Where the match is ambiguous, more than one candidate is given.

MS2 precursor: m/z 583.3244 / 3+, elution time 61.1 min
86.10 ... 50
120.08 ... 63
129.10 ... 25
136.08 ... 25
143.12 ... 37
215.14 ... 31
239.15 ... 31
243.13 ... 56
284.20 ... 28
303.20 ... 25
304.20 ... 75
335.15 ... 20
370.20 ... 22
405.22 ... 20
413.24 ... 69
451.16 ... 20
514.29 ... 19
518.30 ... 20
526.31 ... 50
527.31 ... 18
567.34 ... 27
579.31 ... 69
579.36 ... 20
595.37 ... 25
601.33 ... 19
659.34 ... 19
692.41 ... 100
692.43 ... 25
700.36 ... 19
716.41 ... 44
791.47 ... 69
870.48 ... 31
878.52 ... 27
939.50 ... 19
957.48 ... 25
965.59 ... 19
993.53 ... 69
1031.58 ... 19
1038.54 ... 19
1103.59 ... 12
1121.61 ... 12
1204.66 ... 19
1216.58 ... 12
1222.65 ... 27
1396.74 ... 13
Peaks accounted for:
* 86.10 = immonium L/I
* 120.08 = immonium F
* 129.10 = y1-H2O
* 143.12 = a2
* 215.14 = int IT
* 243.13 = int LE
* 284.20 = b3
* 303.20 = y3
* 413.24 = b4
* 526.31 = b5
* 579.31 = y5
* 692.41 = y6
* 791.47 = y7
* 870.48 = b8
* 939.50 = b9-H2O
* 957.48 = b9
* 993.53 = y9
* 1038.54 = b10-H2O
* 1103.59 = y10-H2O
* 1121.61 = y10
* 1222.65 = y11
Possible sequences:
#1 AVLEITQDSVIFEGVK [99%]
Modifications: none
Error: +6.3 ppm
Intensity explained: 61%
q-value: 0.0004
Protein match: GMP synthase [glutamine-hydrolyzing] (guaA, A0A2A6SDK2)
Position in protein: 103-118
Organism: Helicobacter pylori
Residues the ladder does not order: A1-L3, F12-E13, G14-K16

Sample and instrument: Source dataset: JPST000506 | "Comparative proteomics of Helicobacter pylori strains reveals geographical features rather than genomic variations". The sample: organism: Helicobacter pylori. The peptides come from proteins digested with trypsin.